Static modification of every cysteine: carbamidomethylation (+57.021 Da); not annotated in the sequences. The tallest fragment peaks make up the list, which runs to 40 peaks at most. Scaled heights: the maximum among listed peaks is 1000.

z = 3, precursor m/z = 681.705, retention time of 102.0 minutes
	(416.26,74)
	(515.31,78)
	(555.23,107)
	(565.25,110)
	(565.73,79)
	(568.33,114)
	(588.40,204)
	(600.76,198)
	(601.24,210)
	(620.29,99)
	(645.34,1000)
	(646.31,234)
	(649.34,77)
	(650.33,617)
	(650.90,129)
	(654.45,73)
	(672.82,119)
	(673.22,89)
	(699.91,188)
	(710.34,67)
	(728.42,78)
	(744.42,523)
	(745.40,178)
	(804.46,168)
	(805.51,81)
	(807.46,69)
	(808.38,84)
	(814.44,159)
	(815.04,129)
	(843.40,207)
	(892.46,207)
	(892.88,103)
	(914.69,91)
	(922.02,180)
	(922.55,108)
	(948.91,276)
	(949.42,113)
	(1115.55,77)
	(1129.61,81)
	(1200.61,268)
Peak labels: y5 = 588.40 | y6 = 645.34 | y7 = 744.42 | y8 = 843.40 | y16 2+ = 814.44 | y19 2+ = 922.02 | b5 = 416.26 | b12 = 1129.61 | b12 2+ = 565.25 | b13 = 1200.61 | b13 2+ = 601.24 | b14 2+ = 650.33 | b15 2+ = 699.91 | b16 2+ = 728.42 | b19 2+ = 892.46 | b20 2+ = 948.91 | y6 M+1 = 646.31 | y7 M+1 = 745.40
Likeliest peptide: SIASGPATYPLAAVVGQEAIK
Reliability: 0.90
Other candidates: nothing close
Monoisotopic mass: 2042.1048 Da | Share of listed intensity explained: 68% | Bond coverage: 9 of 20 | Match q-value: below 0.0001 | Source protein: Mg-protoporphyrin IX chelatase (AB1Y20_000090, A0AB34K4W5) | Residues: 82-102 | Protein's organism: Prymnesium parvum

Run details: The sample was obtained from Prymnesium parvum. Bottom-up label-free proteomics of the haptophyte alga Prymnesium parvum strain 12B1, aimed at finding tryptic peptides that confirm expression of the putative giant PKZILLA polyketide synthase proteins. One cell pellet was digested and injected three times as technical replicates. Sample details: strain: 12B1; material: lyophilized cell pellet; extract: tryptic peptides (urea/SDS lysate). Proteins were digested with trypsin. The spectra come from Orbitrap Fusion, and fragmentation was by CID. Fragment masses are of low resolution, good to about 0.5 m/z.